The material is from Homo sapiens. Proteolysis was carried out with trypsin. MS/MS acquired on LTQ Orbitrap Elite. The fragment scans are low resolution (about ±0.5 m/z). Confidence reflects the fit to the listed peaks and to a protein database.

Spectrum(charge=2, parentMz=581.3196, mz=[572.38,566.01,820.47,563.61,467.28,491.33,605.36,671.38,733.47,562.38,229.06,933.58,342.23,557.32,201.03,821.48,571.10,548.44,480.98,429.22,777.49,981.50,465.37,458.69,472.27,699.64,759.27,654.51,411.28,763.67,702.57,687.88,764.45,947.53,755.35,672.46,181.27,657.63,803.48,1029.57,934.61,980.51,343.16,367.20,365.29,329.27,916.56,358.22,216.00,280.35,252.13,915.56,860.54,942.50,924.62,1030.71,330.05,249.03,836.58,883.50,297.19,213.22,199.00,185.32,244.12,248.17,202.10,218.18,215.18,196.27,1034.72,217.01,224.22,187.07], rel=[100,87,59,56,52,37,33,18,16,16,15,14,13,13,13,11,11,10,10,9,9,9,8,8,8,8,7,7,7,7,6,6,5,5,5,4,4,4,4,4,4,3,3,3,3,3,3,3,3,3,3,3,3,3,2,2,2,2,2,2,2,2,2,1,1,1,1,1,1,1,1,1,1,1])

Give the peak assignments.
181.27 [y1]; 201.03 [a2]; 229.06 [b2]; 280.35 [y2]; 342.23 [b3]; 367.20 [y6(2+)]; 411.28 [b4-H2O]; 429.22 [b4]; 467.28 [y8(2+)]; 491.33 [y4]; 557.32 [b5]; 572.38 [precursor-H2O(2+)]; 605.36 [y5]; 671.38 [b6]; 672.46 [b6 M+1]; 733.47 [y6]; 803.48 [y7-NH3]; 820.47 [y7]; 821.48 [y7 M+1]; 915.56 [y8-H2O]; 916.56 [y8-NH3]; 933.58 [y8]; 934.61 [y8 M+1]; 981.50 [b9]; 1029.57 [y9-NH3]; 1030.71 [y9-NH3 M+1]

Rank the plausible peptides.
DIISQNPNVR[Label:13C(6)], probability 99%

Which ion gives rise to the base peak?
m/z 572.38 is identified as precursor-H2O(2+), representing the whole peptide after loss of water.

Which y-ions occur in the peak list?
y1, y2, y4, y5, y6, y7 and y8.

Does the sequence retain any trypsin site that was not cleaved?
No missed cleavages.